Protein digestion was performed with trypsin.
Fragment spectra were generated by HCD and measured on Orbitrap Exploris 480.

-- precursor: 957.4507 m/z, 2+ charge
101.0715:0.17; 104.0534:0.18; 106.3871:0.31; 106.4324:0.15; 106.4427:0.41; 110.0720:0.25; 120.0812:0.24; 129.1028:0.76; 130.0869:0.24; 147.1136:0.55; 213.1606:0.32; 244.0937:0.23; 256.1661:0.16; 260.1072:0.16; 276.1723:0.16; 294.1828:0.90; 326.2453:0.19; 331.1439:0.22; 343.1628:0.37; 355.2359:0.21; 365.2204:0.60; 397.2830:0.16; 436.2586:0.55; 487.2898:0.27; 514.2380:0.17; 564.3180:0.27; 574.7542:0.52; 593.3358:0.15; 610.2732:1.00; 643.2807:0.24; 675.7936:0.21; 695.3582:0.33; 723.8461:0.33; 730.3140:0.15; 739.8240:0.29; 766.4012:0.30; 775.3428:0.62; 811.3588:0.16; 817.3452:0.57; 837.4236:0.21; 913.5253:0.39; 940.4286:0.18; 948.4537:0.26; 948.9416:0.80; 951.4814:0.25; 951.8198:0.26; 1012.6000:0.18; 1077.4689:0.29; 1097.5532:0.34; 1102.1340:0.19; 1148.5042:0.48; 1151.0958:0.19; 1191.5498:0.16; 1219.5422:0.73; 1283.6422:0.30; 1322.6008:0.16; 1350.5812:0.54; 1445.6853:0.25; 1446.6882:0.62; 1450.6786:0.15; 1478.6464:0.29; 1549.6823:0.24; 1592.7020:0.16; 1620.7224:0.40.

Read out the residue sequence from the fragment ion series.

Converting the precursor at m/z 957.4507 (2+) to neutral mass gives 1912.887 Da.

y series read C-terminus first; origin at water plus a proton (19.018):
y1 147.1136: +128.0958 = K
y2 294.1828: +147.0692 = F
y3 365.2204: +71.0376 = A
y4 436.2586: +71.0382 = A
y5 564.3180: +128.0594 = Q
y6 695.3582: +131.0402 = M
y7 766.4012: +71.0430 = A
y8 837.4236: +71.0224 = A
y10 1097.5532: +260.1296 = maybe L/I + M(+15.99), or P + Y; order not shown
Remaining mass between the last y ion and MH+: 816.34 = residues not identified by this step

From the N-terminus, the b series, with one proton (1.007) as its origin:
b 514.2380: +513.2307 = residues not identified by this step
b 643.2807: +129.0427 = E
b 730.3140: +87.0333 = S
b 817.3452: +87.0312 = S
b 1077.4689: +260.1237 = maybe L/I + M(+15.99), or P + Y; order not shown
b 1148.5042: +71.0353 = A
b 1219.5422: +71.0380 = A
b 1350.5812: +131.0390 = M
b 1478.6464: +128.0652 = Q
b 1549.6823: +71.0359 = A
b 1620.7224: +71.0401 = A
Remainder from the last b ion to MH+ minus water: 275.16 = maybe F + K; order not shown

Putting the steps together: <513.2307>ESS<260.1237>AAMQAAFK. This is not a full sequence.

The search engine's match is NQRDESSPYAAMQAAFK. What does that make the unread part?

The gap of 513.2307 is NQRD, calculated 513.230.
The gap of 260.1237 is PY, calculated 260.116.
Total: 1912.874 Da calculated, 1912.887 Da from the precursor.

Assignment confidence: firm, 99%
Interpreted peaks: y1 at 147.1136; y2 at 294.1828; y3 at 365.2204; y4 at 436.2586; y5 at 564.3180; y6 at 695.3582; y7 at 766.4012; y8 at 837.4236; y10 at 1097.5532; b4 at 514.2380; b5 at 643.2807; b6 at 730.3140; b7 at 817.3452; b9 at 1077.4689; b10 at 1148.5042; b10(2+) at 574.7542; b11 at 1219.5422; b11(2+) at 610.2732; b12 at 1350.5812; b12(2+) at 675.7936; b13 at 1478.6464; b13(2+) at 739.8240; b14 at 1549.6823; b14(2+) at 775.3428; b15 at 1620.7224; y1-18 at 129.1028; y1-17 at 130.0869; y2-18 at 276.1723; a11 at 1191.5498; parent-18(2+) at 948.4537; parent-17(2+) at 948.9416; int. MQ at 260.1072; int. AMQ at 331.1439; imm(Q) at 101.0715; imm(M) at 104.0534; imm(F) at 120.0812